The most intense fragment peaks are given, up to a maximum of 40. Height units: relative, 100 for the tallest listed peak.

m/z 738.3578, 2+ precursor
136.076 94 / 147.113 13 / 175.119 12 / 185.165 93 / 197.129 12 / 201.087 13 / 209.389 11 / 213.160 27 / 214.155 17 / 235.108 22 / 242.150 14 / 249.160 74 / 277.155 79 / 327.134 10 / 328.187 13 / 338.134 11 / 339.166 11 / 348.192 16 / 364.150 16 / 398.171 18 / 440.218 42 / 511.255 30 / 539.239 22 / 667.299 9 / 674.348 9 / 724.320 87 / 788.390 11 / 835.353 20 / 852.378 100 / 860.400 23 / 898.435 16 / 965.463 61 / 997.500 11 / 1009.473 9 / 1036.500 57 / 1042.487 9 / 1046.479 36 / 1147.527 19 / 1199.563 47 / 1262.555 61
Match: LYYAIQGQGC(cam)FR
Estimated confidence: 0.99
Chemical formula: C67H98N18O18S | Monoisotopic mass: 1474.7027 Da | Intensity explained: 66% | Backbone bonds with an ion: 8 of 11 | Protein match: inositol-phosphate phosphatase (cysQ, Q55507) | Residues: 138-149 | Species: Synechocystis sp. | Observed mass: 1474.701 Da | Residues the ladder does not order: L1-Y2, G9-F11
Matched peaks: 136.076 (imm(Y)) | 175.119 (y1) | 214.155 (IQ-CO internal) | 235.108 (YA internal) | 242.150 (IQ internal) | 249.160 (a2) | 277.155 (b2) | 327.134 (YY internal) | 348.192 (YAI internal) | 398.171 (YYA internal) | 440.218 (b3) | 511.255 (b4) | 539.239 (y4) | 667.299 (y5) | 724.320 (y6) | 835.353 (y7-NH3) | 852.378 (y7) | 965.463 (y8) | 1036.500 (y9) | 1199.563 (y10)

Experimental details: In terms of species, the sample is from Synechocystis sp. PCC 6803 substr. GT-I. Proteolytic enzyme: trypsin. Tandem mass spectra were obtained on Q Exactive HF by means of HCD fragmentation.